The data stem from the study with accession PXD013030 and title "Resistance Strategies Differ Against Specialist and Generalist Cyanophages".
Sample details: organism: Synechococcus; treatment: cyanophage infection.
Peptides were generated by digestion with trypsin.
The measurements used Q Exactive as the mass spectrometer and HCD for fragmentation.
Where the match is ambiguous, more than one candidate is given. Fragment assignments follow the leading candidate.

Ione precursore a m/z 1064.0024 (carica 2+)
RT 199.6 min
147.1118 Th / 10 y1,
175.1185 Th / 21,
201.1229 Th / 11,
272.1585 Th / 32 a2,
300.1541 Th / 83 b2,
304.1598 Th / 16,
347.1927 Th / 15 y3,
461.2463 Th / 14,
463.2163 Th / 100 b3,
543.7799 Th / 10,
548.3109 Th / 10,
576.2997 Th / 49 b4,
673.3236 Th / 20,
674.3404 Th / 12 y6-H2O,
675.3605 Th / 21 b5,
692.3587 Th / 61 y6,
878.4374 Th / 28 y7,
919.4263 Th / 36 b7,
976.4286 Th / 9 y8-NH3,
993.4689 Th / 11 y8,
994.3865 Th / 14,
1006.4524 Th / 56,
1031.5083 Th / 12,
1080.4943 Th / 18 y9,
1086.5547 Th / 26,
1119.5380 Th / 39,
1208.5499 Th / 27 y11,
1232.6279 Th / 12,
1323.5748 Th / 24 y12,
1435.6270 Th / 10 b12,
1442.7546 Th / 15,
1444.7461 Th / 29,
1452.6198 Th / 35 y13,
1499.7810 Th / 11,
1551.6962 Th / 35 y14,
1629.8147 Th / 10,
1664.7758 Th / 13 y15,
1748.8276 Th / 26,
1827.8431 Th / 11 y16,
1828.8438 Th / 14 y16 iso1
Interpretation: [+57.0215]-IEYIVEDGASDWPTFAEK
Reliability: more likely than not, 70%
Lower-ranked matches: IE[+57.0215]YIVEDGASDWPTFAEK, less likely, 5%; anything else, less likely, 25%
These differ only in where the modification sits.
Precursor neutral mass: 2125.990 Da